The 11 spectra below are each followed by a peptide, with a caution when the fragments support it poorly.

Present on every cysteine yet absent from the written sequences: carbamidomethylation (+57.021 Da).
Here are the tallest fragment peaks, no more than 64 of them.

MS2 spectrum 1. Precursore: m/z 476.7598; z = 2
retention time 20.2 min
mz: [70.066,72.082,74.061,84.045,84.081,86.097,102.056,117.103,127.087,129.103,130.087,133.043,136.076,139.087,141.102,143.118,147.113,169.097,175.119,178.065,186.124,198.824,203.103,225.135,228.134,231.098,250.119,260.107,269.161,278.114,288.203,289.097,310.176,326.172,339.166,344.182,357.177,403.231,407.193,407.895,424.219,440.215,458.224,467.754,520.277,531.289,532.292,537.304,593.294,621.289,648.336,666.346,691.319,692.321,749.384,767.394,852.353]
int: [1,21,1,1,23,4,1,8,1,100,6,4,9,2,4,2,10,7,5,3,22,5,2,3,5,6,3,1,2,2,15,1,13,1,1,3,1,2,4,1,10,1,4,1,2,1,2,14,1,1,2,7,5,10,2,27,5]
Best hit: KTGIQDYK [low]; or KGTIQDYK [low]
Two adjacent residues could be the other way round.
Peak annotations (best match):
| m/z | ion |
|---|---|
| 74.061 | imm T |
| 84.045 | imm Q-NH3 |
| 84.081 | imm K-NH3 |
| 86.097 | imm L/I |
| 129.103 | y1-H2O |
| 130.087 | y1-NH3 |
| 136.076 | imm Y |
| 147.113 | y1 |
| 269.161 | b3-H2O |
| 310.176 | y2 |
| 407.193 | y3-H2O |
| 467.754 | prec-H2O²⁺ |
| 648.336 | y5-H2O |
| 666.346 | y5 |

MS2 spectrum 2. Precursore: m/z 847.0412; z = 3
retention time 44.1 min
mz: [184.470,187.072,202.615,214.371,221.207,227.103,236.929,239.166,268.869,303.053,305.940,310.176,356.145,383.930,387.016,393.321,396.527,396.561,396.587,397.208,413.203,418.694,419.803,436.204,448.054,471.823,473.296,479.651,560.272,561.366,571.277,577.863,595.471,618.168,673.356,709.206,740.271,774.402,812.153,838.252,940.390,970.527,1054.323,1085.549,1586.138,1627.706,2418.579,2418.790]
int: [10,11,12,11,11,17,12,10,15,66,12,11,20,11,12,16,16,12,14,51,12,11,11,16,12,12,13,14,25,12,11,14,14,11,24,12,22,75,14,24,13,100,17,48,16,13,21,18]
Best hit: S[Phospho]LPEESGEETDTVDPVTLYSYK [low]; or SLPEES[Phospho]GEETDTVDPVTLYSYK [very low]
The peaks do not settle the modification site.
Peak annotations (best match):
| m/z | ion |
|---|---|
| 310.176 | y2 |
| 356.145 | internal PEE |
| 397.208 | y3 |
| 413.203 | internal TVDP |
| 560.272 | y4 |
| 673.356 | y5 |
| 774.402 | y6 |
| 940.390 | b9-H3PO4 |
| 970.527 | y8 |
| 1085.549 | y9 |

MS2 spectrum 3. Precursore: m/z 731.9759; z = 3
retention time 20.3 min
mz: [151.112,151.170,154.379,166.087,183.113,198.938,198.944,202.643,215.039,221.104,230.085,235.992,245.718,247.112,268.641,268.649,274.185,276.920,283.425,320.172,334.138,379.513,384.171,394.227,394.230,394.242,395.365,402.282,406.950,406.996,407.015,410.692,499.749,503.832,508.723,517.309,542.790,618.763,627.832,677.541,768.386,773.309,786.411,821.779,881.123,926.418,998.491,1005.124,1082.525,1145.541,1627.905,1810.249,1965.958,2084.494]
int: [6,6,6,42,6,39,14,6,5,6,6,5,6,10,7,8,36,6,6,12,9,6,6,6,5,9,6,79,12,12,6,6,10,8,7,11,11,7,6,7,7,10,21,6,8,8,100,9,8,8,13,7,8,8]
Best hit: VM[Oxidation]HTQCHSTPDS[Phospho]AEDVRK [high]
Calculated monoisotopic mass: 2192.8980 Da; Precursor error: +3.6 ppm
Peak annotations:
| m/z | ion |
|---|---|
| 183.113 | b2-CH4SO |
| 247.112 | b2 |
| 320.172 | b3-CH4SO |
| 384.171 | b3 |
| 402.282 | y3 |
| 499.749 | y9-H3PO4²⁺ |
| 517.309 | y4 |
| 773.309 | b6 |
| 786.411 | y7-H3PO4 |
| 998.491 | y9-H3PO4 |

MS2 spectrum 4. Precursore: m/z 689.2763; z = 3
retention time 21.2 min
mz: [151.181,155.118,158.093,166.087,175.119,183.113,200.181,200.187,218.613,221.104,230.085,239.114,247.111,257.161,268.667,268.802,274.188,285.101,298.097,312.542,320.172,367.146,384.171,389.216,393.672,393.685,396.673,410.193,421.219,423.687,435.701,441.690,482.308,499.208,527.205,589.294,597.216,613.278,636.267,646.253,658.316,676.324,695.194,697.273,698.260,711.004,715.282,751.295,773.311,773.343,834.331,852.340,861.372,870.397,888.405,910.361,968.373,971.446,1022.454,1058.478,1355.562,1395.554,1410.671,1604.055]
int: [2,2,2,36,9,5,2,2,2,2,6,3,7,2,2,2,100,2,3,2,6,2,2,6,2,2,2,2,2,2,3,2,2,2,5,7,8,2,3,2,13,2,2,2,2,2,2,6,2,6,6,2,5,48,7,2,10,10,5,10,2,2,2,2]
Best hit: VM[Oxidation]HTQCHSTPDS[Phospho]AEDVR [very high]
Calculated monoisotopic mass: 2064.8031 Da; Precursor error: +1.9 ppm
Peak annotations:
| m/z | ion |
|---|---|
| 158.093 | y1-NH3 |
| 175.119 | y1 |
| 183.113 | b2-CH4SO |
| 221.104 | internal HT-H2O |
| 239.114 | internal HT |
| 247.111 | b2 |
| 257.161 | y2-NH3 |
| 274.188 | y2 |
| 285.101 | internal M[Oxidation]H |
| 298.097 | internal CH |
| 320.172 | b3-CH4SO |
| 384.171 | b3 |
| 389.216 | y3 |
| 421.219 | b4-CH4SO |
| 435.701 | y8-H3PO4²⁺ |
| 499.208 | b8²⁺ |
| 527.205 | internal HTQC |
| 589.294 | y5 |
| 613.278 | b5 |
| 658.316 | y6-H3PO4 |
| 695.194 | internal PDS[Phospho]AED |
| 773.311 | b6 |
| 773.343 | y7-H3PO4 |
| 861.372 | y15-H3PO4²⁺ |
| 870.397 | y8-H3PO4 |
| 910.361 | b7 |
| 968.373 | y8 |
| 971.446 | y9-H3PO4 |
| 1058.478 | y10-H3PO4 |
| 1355.562 | y12-H3PO4 |

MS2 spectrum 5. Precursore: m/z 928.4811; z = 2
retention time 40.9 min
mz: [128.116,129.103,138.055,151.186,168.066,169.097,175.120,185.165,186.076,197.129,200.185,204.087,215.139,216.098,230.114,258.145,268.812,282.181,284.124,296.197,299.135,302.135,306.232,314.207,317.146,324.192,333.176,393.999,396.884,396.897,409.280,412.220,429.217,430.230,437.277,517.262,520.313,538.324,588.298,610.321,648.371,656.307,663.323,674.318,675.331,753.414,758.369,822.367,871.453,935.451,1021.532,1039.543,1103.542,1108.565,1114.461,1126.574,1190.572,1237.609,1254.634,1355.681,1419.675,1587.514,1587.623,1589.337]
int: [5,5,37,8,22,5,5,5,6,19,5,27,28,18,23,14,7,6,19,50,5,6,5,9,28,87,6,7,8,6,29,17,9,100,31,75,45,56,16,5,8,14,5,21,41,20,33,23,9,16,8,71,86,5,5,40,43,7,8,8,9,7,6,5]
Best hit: [Gln->pyro-Glu]-QIVLTQSPAIM[Oxidation]SASPGEK [low]; or [Gln->pyro-Glu]-QIVLTQSPALM[Oxidation]SASPGEK [low]
Mass alone cannot separate the I and L versions.
Peak annotations (best match):
| m/z | ion |
|---|---|
| 129.103 | y1-H2O |
| 169.097 | internal PA |
| 197.129 | a2 |
| 215.139 | internal LT |
| 216.098 | internal QS |
| 230.114 | internal TQ |
| 258.145 | y2-H2O |
| 282.181 | internal PAI |
| 284.124 | internal PGE |
| 296.197 | a3 |
| 299.135 | internal TQS-H2O |
| 314.207 | internal VLT |
| 317.146 | internal TQS |
| 324.192 | b3 |
| 333.176 | y3 |
| 409.280 | a4 |
| 412.220 | y4-H2O |
| 429.217 | internal PAIM[Oxidation] |
| 430.230 | y4 |
| 437.277 | b4 |
| 517.262 | y5 |
| 520.313 | b5-H2O |
| 538.324 | b5 |
| 588.298 | y6 |
| 648.371 | b6-H2O |
| 675.331 | y7 |
| 753.414 | b7 |
| 758.369 | y15-NH3²⁺ |
| 822.367 | y8 |
| 871.453 | y9-CH4SO |
| 935.451 | y9 |
| 1039.543 | y11-CH4SO |
| 1103.542 | y11 |
| 1126.574 | y12-CH4SO |
| 1190.572 | y12 |
| 1254.634 | y13-CH4SO |
| 1355.681 | y14-CH4SO |
| 1419.675 | y14 |

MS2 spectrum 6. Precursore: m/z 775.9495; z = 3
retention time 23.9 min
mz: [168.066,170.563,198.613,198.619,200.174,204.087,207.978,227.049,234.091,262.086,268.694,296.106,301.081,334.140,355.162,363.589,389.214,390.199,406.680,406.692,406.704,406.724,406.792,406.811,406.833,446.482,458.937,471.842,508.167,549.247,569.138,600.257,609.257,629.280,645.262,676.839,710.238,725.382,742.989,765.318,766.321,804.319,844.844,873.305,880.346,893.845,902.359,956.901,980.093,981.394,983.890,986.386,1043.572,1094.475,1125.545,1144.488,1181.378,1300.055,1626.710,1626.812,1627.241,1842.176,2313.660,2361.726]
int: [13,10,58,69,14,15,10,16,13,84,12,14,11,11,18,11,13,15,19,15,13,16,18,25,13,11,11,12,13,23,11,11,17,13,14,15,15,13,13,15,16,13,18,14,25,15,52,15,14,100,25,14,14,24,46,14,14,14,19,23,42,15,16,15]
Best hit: TCYDSEDS[Phospho]GHLTDSECNQK [low]; or TCYDS[Phospho]EDSGHLTDSECNQK [low]
The peaks do not settle the modification site.
Peak annotations (best match):
| m/z | ion |
|---|---|
| 234.091 | a2 |
| 262.086 | b2 |
| 389.214 | y3 |
| 549.247 | y4 |
| 765.318 | y6 |
| 844.844 | y15-H3PO4²⁺ |
| 880.346 | y7 |
| 902.359 | y16-H3PO4²⁺ |
| 981.394 | y8 |
| 983.890 | y17-H3PO4²⁺ |
| 1094.475 | y9 |

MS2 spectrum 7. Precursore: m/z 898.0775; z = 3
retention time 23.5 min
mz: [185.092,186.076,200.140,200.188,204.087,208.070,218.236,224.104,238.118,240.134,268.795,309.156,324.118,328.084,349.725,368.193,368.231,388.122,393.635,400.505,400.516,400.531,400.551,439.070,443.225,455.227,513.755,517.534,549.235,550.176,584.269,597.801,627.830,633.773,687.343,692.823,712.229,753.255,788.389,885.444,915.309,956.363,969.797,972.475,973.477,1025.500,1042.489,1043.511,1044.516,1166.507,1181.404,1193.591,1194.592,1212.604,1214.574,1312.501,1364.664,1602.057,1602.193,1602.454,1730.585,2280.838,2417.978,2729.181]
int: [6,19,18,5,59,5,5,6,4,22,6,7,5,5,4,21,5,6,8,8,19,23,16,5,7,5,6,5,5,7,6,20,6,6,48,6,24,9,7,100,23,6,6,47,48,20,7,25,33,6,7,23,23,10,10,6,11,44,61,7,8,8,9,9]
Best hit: AKPAAQSEEETATS[Phospho]PAASPTPQSAER [moderate]; or AKPAAQS[Phospho]EEETATSPAASPTPQSAER [very low]; or AKPAAQSEEETAT[Phospho]SPAASPTPQSAER [very low]
The peaks do not settle the modification site.
Peak annotations (best match):
| m/z | ion |
|---|---|
| 200.140 | b2 |
| 240.134 | internal PAA |
| 368.193 | internal PAAQ |
| 368.231 | b4 |
| 443.225 | y8²⁺ |
| 455.227 | internal PAAQS |
| 584.269 | internal PAAQSE |
| 687.343 | y6 |
| 788.389 | y7 |
| 885.444 | y8 |
| 972.475 | y9 |
| 973.477 | y9 isotope |
| 1025.500 | y10-H2O |
| 1043.511 | y10 |
| 1193.591 | y12-H2O |
| 1194.592 | y12-H2O isotope |

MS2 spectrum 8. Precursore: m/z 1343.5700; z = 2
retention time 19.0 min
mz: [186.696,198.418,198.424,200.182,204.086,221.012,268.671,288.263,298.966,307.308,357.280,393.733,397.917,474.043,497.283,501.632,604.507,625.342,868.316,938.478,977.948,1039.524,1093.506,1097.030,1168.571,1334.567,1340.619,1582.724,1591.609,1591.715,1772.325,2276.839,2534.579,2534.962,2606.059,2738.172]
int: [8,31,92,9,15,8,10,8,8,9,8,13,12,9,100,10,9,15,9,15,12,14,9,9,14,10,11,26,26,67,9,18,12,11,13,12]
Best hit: EDDNEEDKENQGDETQGQQPPQR [high]
Calculated monoisotopic mass: 2685.1023 Da; Precursor error: +8.6 ppm
Peak annotations:
| m/z | ion |
|---|---|
| 497.283 | y4 |
| 625.342 | y5 |
| 938.478 | y8 |
| 977.948 | y17²⁺ |
| 1039.524 | y9 |
| 1168.571 | y10 |
| 1340.619 | y12 |
| 1582.724 | y14 |

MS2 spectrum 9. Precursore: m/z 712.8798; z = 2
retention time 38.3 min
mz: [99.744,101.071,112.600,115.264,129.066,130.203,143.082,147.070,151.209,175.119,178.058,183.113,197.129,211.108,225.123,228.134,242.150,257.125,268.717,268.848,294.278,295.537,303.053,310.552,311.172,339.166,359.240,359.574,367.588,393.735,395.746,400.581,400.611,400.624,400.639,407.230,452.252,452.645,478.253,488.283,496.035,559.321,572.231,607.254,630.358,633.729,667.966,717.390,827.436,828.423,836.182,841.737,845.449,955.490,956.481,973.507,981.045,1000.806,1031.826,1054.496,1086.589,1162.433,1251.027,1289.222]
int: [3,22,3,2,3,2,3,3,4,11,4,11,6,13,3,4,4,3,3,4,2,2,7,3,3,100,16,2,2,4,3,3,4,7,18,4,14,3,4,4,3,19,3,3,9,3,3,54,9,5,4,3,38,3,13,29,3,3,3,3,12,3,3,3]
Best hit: [Gln->pyro-Glu]-QLNLYGFRKM[Oxidation]R [high]
Calculated monoisotopic mass: 1423.7394 Da; Precursor error: +3.9 ppm
Peak annotations:
| m/z | ion |
|---|---|
| 101.071 | imm Q |
| 175.119 | y1 |
| 197.129 | a2 |
| 225.123 | b2 |
| 311.172 | a3 |
| 339.166 | b3 |
| 452.252 | b4 |
| 956.481 | y7-NH3 |
| 973.507 | y7 |
| 1086.589 | y8 |

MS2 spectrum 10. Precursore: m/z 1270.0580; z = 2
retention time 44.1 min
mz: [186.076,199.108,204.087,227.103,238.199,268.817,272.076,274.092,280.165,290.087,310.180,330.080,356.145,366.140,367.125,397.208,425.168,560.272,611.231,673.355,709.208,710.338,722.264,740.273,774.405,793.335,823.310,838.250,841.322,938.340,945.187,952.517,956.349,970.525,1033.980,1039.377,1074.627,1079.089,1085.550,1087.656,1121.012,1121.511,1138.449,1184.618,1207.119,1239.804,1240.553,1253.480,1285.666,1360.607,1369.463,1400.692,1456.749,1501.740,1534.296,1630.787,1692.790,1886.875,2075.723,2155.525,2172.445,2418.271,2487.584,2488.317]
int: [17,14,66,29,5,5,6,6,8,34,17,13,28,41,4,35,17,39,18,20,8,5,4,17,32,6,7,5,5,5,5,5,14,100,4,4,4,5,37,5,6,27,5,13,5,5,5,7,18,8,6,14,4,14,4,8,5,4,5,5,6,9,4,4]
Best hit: SLPEES[Phospho]GEETDTVDPVTLYSYK [moderate]; or S[Phospho]LPEESGEETDTVDPVTLYSYK [very low]
The peaks do not settle the modification site.
Peak annotations (best match):
| m/z | ion |
|---|---|
| 199.108 | internal PE-CO |
| 227.103 | internal PE |
| 280.165 | b3-H2O |
| 310.180 | y2 |
| 356.145 | internal PEE |
| 397.208 | y3 |
| 560.272 | y4 |
| 673.355 | y5 |
| 709.208 | internal PEES[Phospho]GE |
| 774.405 | y6 |
| 952.517 | y8-H2O |
| 970.525 | y8 |
| 1085.550 | y9 |
| 1121.012 | y20-H3PO4²⁺ |
| 1184.618 | y10 |
| 1285.666 | y11 |
| 1400.692 | y12 |
| 1501.740 | y13 |
| 1630.787 | y14 |

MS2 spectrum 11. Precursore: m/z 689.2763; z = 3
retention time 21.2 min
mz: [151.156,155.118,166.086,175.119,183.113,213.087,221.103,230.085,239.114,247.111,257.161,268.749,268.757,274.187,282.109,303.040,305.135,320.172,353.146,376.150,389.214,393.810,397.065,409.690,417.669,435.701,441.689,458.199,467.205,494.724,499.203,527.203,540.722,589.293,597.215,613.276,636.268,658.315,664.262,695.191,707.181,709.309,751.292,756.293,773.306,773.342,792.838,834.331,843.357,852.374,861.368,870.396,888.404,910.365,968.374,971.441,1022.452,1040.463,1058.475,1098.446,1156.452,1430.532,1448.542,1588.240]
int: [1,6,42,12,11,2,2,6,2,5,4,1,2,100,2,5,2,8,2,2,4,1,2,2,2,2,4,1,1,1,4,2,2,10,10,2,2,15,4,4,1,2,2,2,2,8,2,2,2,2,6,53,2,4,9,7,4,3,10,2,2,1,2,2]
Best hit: VM[Oxidation]HTQCHSTPDS[Phospho]AEDVR [very high]
Calculated monoisotopic mass: 2064.8031 Da; Precursor error: +1.9 ppm
Peak annotations:
| m/z | ion |
|---|---|
| 175.119 | y1 |
| 183.113 | b2-CH4SO |
| 213.087 | internal PD |
| 221.103 | internal HT-H2O |
| 239.114 | internal HT |
| 247.111 | b2 |
| 257.161 | y2-NH3 |
| 274.187 | y2 |
| 320.172 | b3-CH4SO |
| 389.214 | y3 |
| 435.701 | y8-H3PO4²⁺ |
| 467.205 | b4-H2O |
| 499.203 | b8²⁺ |
| 527.203 | internal HTQC |
| 540.722 | b9-H2O²⁺ |
| 589.293 | y5 |
| 613.276 | b5 |
| 658.315 | y6-H3PO4 |
| 695.191 | internal PDS[Phospho]AED |
| 709.309 | b6-CH4SO |
| 756.293 | y6 |
| 773.306 | b6 |
| 773.342 | y7-H3PO4 |
| 792.838 | y14-H3PO4²⁺ |
| 861.368 | y15-H3PO4²⁺ |
| 870.396 | y8-H3PO4 |
| 910.365 | b7 |
| 968.374 | y8 |
| 971.441 | y9-H3PO4 |
| 1058.475 | y10-H3PO4 |
| 1098.446 | b9 |
| 1156.452 | y10 |

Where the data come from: The digest was prepared with trypsin. Mass spectrometer: Q Exactive HF. Fragmentation method: CID.